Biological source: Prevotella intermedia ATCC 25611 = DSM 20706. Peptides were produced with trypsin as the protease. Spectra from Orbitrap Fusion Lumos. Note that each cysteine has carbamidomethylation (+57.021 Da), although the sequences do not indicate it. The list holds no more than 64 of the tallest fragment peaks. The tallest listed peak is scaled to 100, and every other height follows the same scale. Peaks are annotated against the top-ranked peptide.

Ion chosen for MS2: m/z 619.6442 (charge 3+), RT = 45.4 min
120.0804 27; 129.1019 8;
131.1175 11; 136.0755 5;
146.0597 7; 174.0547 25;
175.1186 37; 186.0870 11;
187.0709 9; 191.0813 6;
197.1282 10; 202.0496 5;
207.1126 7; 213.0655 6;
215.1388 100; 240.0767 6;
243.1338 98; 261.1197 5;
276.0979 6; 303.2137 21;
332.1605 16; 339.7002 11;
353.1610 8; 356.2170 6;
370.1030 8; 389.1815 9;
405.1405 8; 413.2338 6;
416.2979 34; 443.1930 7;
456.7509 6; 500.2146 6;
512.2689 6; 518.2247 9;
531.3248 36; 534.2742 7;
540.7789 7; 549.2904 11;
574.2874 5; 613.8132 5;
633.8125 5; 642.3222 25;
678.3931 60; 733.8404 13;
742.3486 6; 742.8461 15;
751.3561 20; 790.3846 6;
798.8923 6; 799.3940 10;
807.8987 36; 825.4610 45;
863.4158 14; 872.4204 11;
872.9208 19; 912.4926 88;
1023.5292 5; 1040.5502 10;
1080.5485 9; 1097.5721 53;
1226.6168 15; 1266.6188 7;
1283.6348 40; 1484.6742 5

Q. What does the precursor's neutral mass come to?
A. (m/z − 1.00728) × 3 = 1855.911 Da.

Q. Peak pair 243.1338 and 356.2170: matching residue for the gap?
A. Gap: 113.0832 | Match: leucine or isoleucine (L/I) | Residue mass: 113.0841

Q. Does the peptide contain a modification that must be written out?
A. Yes, record dioxidation on W4.

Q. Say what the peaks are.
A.
175.1186 → y1
303.2137 → y2
416.2979 → y3
531.3248 → y4
678.3931 → y5
339.7002 → y5++
825.4610 → y6
413.2338 → y6++
912.4926 → y7
456.7509 → y7++
1040.5502 → y8
1097.5721 → y9
549.2904 → y9++
1226.6168 → y10
613.8132 → y10++
1283.6348 → y11
642.3222 → y11++
751.3561 → y12++
807.8987 → y13++
872.4204 → y14++
243.1338 → b2
356.2170 → b3
574.2874 → b4
1023.5292 → y8-NH3
512.2689 → y8-NH3++
1080.5485 → y9-NH3
540.7789 → y9-NH3++
1266.6188 → y11-NH3
633.8125 → y11-NH3++
1484.6742 → y12-NH3
742.8461 → y12-NH3++
798.8923 → y13-H2O++
863.4158 → y14-H2O++
215.1388 → a2
186.0870 → int. GQ
187.0709 → int. GE
276.0979 → int. W[Dioxidation]G
332.1605 → int. LW[Dioxidation]
389.1815 → int. LW[Dioxidation]G
405.1405 → int. W[Dioxidation]GE
518.2247 → int. ELW[Dioxidation]G
120.0804 → imm F
799.3940 → y13-H2O++ isotope
872.9208 → y14++ isotope

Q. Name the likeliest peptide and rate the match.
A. IELW[Dioxidation]GEGQSFFDIKR
Match probability: 90%
Other contenders: nothing close

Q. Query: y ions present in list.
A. y1, y2, y3, y4, y5, y6, y7, y8, y9, y10, y11, y12, y13 and y14.

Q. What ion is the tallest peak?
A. The ion a2 accounts for m/z 215.1388: the first 2 residues (IE), charge 1+, minus CO.